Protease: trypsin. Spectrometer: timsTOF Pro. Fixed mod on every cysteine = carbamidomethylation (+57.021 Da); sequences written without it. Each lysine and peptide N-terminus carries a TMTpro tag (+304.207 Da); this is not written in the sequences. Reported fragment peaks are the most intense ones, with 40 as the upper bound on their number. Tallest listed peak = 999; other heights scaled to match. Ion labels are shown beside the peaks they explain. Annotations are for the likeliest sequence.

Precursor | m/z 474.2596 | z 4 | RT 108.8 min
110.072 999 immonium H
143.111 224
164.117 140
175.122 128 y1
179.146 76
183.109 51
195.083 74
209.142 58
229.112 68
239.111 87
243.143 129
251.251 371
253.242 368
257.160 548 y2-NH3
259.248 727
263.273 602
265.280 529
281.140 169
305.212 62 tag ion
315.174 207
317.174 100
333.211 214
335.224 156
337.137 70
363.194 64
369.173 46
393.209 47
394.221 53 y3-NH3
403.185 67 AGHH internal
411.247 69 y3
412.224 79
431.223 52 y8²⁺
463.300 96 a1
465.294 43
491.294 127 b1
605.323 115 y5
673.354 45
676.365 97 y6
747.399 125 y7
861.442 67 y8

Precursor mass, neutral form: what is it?
With 1.00728 as the proton mass, (m/z − 1.00728) × 4 = 1893.009 Da.

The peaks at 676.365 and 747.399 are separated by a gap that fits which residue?
That is a gap of 71.034, so it matches alanine (A) (residue mass 71.037).

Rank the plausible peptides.
WMQGLLNAAGHHVR
Probability: 99%

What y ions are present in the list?
y1, y3, y5, y6, y7 and y8.

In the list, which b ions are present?
b1.

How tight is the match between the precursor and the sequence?
That is an error of -1.2 ppm, since the calculated m/z is 474.2602.

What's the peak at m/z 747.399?
For m/z 747.399, the assignment is y7: the last 7 residues (AAGHHVR), charge 1+.